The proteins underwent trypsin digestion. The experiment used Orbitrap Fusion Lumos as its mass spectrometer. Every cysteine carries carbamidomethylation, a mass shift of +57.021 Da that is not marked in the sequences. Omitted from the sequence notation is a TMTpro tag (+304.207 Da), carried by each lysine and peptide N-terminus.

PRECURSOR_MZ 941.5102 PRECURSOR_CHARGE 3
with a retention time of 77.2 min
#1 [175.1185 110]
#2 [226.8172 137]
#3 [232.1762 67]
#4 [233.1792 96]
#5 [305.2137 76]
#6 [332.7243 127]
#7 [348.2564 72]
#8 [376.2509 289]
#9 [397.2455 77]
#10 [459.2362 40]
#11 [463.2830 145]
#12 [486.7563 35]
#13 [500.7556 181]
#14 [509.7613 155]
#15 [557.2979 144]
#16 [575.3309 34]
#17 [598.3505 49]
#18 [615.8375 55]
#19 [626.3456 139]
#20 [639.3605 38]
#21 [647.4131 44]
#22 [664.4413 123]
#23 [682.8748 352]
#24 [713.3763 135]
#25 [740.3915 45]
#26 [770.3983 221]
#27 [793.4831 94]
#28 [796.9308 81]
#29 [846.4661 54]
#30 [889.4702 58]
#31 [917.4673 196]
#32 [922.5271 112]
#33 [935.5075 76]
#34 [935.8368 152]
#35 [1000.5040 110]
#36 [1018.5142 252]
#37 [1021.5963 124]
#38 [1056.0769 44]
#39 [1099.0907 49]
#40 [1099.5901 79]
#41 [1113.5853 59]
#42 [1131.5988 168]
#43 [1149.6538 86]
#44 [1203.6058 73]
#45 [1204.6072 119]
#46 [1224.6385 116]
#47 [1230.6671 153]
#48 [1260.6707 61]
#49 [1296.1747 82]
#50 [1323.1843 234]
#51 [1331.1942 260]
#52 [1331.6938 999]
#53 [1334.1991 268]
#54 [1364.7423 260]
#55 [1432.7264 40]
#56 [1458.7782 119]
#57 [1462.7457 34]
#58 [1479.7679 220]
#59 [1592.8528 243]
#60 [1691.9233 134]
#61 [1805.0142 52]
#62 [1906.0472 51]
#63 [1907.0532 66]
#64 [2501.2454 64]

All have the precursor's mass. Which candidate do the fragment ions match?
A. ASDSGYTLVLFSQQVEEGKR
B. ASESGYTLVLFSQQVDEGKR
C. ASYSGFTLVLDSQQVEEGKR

C fits best. Number of matched b and y ions: 15 for A, 9 for B and 31 for C.

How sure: 99%
Fragment annotation:
ion	m/z
y1	175.1185
cleaved tag	305.2137
y3(2+)	332.7243
a1	348.2564
b1	376.2509
y4(2+)	397.2455
b2	463.2830
y7(2+)	575.3309
a3	598.3505
b3	626.3456
y8(2+)	639.3605
y3-NH3	647.4131
y3	664.4413
y9(2+)	682.8748
b4	713.3763
y10(2+)	740.3915
b5	770.3983
y4	793.4831
y11(2+)	796.9308
y12(2+)	846.4661
a6	889.4702
b6	917.4673
y5	922.5271
precursor-H2O(3+)	935.5075
precursor-NH3(3+)	935.8368
b7-H2O	1000.5040
b7	1018.5142
y6	1021.5963
y17(2+)	1099.0907
y17(2+)+i	1099.5901
b8-H2O	1113.5853
b8	1131.5988
y7	1149.6538
b9	1230.6671
y9	1364.7423
b11	1458.7782
y10-NH3	1462.7457
y10	1479.7679
y11	1592.8528
y12	1691.9233
y13	1805.0142
y14	1906.0472
y14+i	1907.0532